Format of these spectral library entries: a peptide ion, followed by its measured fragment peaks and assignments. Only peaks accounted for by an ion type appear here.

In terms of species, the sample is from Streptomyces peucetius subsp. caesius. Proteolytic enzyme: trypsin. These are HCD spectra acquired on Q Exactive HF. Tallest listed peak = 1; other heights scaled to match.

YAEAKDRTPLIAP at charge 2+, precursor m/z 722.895
102.055 = 0.06 <imm. E>
116.071 = 1.00 <y1>
136.076 = 0.71 <imm. Y>
169.098 = 0.08 <y2-H2O>
183.150 = 0.12 <internal-PL-CO>
187.108 = 0.58 <y2>
201.087 = 0.16 <internal-AE>
207.113 = 0.64 <a2>
211.145 = 0.13 <internal-PL>
235.108 = 0.53 <b2>
364.150 = 0.15 <b3>
435.189 = 0.08 <b4>
573.302 = 0.24 <b10^2>
629.845 = 0.13 <b11^2>
882.492 = 0.09 <y8>
1010.586 = 0.06 <y9>
1081.636 = 0.08 <y10>
1145.593 = 0.20 <b10>
1230.679 = 0.21 <a11>
1258.672 = 0.17 <b11>
1329.714 = 0.13 <b12>
Match confidence: 0.99

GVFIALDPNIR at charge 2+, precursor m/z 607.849
86.097 = 0.26 <imm. L/I>
120.081 = 0.98 <imm. F>
129.102 = 0.12 <a2>
157.097 = 0.09 <b2>
175.119 = 0.13 <y1>
185.128 = 0.04 <internal-IA>
228.134 = 0.05 <internal-NI>
233.165 = 0.34 <internal-FI-CO>
261.160 = 0.13 <internal-FI>
304.166 = 0.22 <b3>
332.197 = 0.03 <internal-FIA>
482.269 = 0.07 <y4-NH3>
499.299 = 1.00 <y4>
614.323 = 0.09 <y5>
727.409 = 0.12 <y6>
798.446 = 0.35 <y7>
911.537 = 0.10 <y8>
Match confidence: 0.99

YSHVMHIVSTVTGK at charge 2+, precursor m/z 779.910
110.072 = 0.57 <imm. H>
129.103 = 0.62 <y1-H2O>
130.086 = 0.35 <y1-NH3>
136.076 = 0.17 <imm. Y>
147.113 = 0.44 <y1>
204.135 = 0.47 <y2>
209.140 = 0.23 <internal-HV-CO>
225.099 = 0.09 <internal-SH>
237.134 = 0.20 <internal-HV>
305.182 = 0.77 <y3>
324.166 = 0.14 <internal-SHV>
370.153 = 0.37 <b3-H2O>
382.192 = 0.13 <internal-MHI>
388.162 = 1.00 <b3>
404.249 = 0.11 <y4>
434.711 = 0.11 <b7^2>
459.236 = 0.19 <a4>
484.243 = 0.19 <b8^2>
487.231 = 0.40 <b4>
505.300 = 0.10 <y5>
592.328 = 0.26 <y6>
618.270 = 0.15 <b5>
654.859 = 0.33 <y12^2>
691.395 = 0.26 <y7>
698.376 = 0.19 <y13^2>
755.340 = 0.32 <b6>
770.903 = 0.11 <precursor-H2O^2>
804.480 = 0.22 <y8>
868.422 = 0.24 <b7>
941.541 = 0.36 <y9>
967.481 = 0.29 <b8>
1072.580 = 0.58 <y10>
1137.546 = 0.11 <b10-H2O>
1236.617 = 0.14 <b11-H2O>
Match confidence: 0.99